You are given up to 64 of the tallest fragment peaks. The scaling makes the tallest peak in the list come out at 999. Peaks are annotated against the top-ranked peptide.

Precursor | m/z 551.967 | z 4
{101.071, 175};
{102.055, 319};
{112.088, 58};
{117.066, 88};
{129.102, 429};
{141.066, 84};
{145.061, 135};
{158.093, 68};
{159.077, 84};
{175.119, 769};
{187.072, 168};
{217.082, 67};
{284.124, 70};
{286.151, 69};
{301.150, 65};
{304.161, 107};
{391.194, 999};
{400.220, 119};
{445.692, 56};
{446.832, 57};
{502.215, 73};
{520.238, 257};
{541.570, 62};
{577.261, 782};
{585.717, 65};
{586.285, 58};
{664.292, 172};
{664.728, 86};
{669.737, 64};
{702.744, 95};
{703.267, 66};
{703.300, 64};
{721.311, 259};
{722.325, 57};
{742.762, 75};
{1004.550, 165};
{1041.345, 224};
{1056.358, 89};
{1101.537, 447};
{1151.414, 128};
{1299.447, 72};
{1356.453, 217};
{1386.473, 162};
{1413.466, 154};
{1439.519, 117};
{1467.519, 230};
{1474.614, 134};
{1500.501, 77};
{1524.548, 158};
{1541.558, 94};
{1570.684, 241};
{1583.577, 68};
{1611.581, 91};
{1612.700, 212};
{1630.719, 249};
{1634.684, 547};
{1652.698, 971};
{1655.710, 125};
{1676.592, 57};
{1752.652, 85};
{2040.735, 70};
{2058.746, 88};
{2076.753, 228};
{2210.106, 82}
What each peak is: y1 +R (175.119) | y2 +E (304.161) | y3 +S (391.194) | y4 +E (520.238) | y5 +G (577.261) | y6 +S (664.292) | y7 +G (721.311) | y13^2 (702.744) | y16 +GSQ (1676.592) | y20 (2076.753) | b3 +KGD (301.150) | b4 +V (400.220) | b6 +EG (586.285) | b15 (1541.558) | y1-NH3 (158.093) | y2-H2O (286.151) | y7-H2O (703.300) | y10-H2O (1056.358) | y12-H2O (1299.447) | y13-H2O (1386.473) | y20-H2O (2058.746) | b3-NH3 (284.124) | b14-NH3 (1467.519) | b15-NH3 (1524.548) | b16-NH3 (1611.581) | GS-CO internal (117.066) | GS internal (145.061) | EG-CO internal (159.077) | EG internal (187.072) | ES internal (217.082) | imm Q (101.071) | imm E (102.055) | imm R-NH3 (112.088)
Ranked matches:
* KGDVEGSQSQDEGEGSGESER with a calcium ion in place of two protons (+37.947 Da); the site is not settled	0.90
Species: Homo sapiens

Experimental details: Organism of origin: Homo sapiens. Sample conditions: strain: HCT116 RAD21-mAID-mClover OsTIR1; material: chromatin-bound protein immunoprecipitate. Cleavage enzyme: trypsin. Instrument: Q Exactive. Processing: isotope clusters collapsed and converted to charge 1; other peaks left as measured.